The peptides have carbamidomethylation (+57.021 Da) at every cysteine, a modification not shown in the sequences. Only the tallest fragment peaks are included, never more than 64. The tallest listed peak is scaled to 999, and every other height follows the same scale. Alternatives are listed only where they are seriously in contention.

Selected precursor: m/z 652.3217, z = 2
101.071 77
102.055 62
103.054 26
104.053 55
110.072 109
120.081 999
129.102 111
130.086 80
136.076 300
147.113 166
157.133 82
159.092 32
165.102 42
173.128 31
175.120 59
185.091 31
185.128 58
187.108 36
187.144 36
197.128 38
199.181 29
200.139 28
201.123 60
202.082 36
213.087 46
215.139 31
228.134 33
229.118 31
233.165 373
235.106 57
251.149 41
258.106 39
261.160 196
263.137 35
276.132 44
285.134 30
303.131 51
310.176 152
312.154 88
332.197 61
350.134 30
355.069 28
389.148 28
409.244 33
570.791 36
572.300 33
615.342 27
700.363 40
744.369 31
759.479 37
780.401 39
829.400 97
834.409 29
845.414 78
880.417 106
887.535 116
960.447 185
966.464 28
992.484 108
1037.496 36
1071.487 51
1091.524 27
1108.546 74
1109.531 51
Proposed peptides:
1. DPVFTFSSTFR - strong
Molecular formula: C61H86N14O18
Monoisotopic mass: 1302.6245 Da
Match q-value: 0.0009
Source protein: Nuclear protein localization protein 4 homolog (nploc4, Q7ZVI8)
Residues: 475-485
Stretches of unproven order: D1-P2, F6-F10
Annotation: 120.081 imm F, 992.484 y8, 312.154 b3, 845.414 y7, 175.120 y1, 213.087 b2, 185.091 a2, 744.369 y6

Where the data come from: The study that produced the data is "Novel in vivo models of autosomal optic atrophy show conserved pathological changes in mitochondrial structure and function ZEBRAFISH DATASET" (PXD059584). Derived from Danio rerio. Sample details: material: larval heads. The protease here was trypsin. These spectra were measured on Q Exactive. Fragments with a clear isotope pattern were recalculated as singly charged ions.